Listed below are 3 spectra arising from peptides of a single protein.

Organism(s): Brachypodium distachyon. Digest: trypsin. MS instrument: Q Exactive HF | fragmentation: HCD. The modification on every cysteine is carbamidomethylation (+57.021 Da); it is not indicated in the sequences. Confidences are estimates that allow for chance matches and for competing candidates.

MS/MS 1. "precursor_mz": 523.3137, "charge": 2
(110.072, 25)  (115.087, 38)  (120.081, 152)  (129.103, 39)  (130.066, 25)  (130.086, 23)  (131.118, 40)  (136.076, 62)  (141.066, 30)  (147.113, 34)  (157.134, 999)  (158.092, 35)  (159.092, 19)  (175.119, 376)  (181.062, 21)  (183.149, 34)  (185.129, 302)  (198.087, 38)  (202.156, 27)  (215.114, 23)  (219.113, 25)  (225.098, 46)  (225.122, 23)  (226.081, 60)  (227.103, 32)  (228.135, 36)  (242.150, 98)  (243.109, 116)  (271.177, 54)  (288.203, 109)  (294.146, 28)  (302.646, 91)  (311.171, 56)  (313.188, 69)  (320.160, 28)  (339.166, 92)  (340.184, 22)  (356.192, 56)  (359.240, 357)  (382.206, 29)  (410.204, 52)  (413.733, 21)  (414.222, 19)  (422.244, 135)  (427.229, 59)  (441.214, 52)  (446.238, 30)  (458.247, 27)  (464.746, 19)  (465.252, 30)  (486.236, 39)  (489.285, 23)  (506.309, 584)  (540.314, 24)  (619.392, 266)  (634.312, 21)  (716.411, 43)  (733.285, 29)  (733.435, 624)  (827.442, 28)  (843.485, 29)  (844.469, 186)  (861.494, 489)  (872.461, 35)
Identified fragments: 175.119 = y1, 288.203 = y2, 359.240 = y3, 506.309 = y4, 619.392 = y5, 733.435 = y6, 861.494 = y7, 185.129 = b2, 313.188 = b3, 427.229 = b4, 540.314 = b5, 158.092 = y1-NH3, 271.177 = y2-NH3, 489.285 = y4-NH3, 716.411 = y6-NH3, 844.469 = y7-NH3, 410.204 = b4-NH3, 157.134 = a2, 215.114 = internal QN-CO, 219.113 = internal FA, 228.135 = internal NL, 242.150 = internal LQ, 243.109 = internal QN, 356.192 = internal LQN, 446.238 = internal NLFA, 120.081 = immonium F
Rank 1: ALQNLFAIR (high, 99%)

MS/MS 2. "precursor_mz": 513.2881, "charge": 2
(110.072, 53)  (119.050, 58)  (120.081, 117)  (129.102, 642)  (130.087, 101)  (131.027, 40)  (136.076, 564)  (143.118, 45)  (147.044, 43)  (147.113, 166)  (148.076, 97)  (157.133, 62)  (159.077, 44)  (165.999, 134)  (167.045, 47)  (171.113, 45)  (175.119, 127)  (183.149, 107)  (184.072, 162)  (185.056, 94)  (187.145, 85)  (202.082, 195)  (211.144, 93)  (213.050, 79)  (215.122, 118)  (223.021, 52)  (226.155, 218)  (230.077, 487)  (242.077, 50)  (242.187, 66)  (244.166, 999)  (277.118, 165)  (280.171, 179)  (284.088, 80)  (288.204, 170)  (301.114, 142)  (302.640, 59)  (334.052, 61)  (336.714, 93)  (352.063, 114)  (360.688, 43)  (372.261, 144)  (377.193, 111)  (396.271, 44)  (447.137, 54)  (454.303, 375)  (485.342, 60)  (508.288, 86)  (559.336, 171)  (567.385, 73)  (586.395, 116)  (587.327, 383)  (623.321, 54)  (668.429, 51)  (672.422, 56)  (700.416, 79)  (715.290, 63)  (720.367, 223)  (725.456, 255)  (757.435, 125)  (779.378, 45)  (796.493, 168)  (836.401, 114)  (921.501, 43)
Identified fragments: 147.113 = y1, 244.166 = y2, 454.303 = y4, 567.385 = y5, 668.429 = y6, 725.456 = y7, 796.493 = y8, 230.077 = b2, 301.114 = b3, 129.102 = y1-H2O, 130.087 = y1-NH3, 226.155 = y2-H2O, 213.050 = b2-NH3, 284.088 = b3-NH3, 202.082 = a2
Rank 1: NDAGTLPLPK (high, 99%)

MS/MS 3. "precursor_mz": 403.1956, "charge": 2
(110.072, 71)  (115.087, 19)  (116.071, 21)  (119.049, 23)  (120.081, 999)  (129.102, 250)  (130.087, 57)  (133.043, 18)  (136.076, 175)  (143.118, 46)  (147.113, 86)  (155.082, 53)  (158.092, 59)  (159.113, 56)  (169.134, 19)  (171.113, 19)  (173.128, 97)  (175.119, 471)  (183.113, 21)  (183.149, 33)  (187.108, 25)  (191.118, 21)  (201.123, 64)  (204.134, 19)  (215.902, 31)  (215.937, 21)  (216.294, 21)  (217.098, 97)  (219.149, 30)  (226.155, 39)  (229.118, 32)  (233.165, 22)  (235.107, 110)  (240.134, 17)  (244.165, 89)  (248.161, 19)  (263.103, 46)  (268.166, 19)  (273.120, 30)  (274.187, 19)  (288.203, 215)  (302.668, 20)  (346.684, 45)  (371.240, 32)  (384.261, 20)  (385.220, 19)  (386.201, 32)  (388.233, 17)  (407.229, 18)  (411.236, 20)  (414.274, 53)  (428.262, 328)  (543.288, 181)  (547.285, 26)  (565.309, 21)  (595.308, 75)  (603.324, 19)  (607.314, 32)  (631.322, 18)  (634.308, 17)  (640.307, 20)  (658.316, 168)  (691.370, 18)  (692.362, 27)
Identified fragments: 175.119 = y1, 274.187 = y2, 371.240 = y3, 428.262 = y4, 543.288 = y5, 658.316 = y6, 263.103 = b2, 158.092 = y1-NH3, 411.236 = y4-NH3, 640.307 = y6-H2O, 235.107 = a2, 155.082 = internal GP, 120.081 = immonium F
Rank 1: FDDGPVR (high, 99%)

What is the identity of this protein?
Fibronectin type III-like domain-containing protein (LOC100826449, I1IF60).

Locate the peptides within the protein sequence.
FDDGPVR (102-108), ALQNLFAIR (353-361), NDAGTLPLPK (406-415).

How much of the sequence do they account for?
26/786 residues (3%).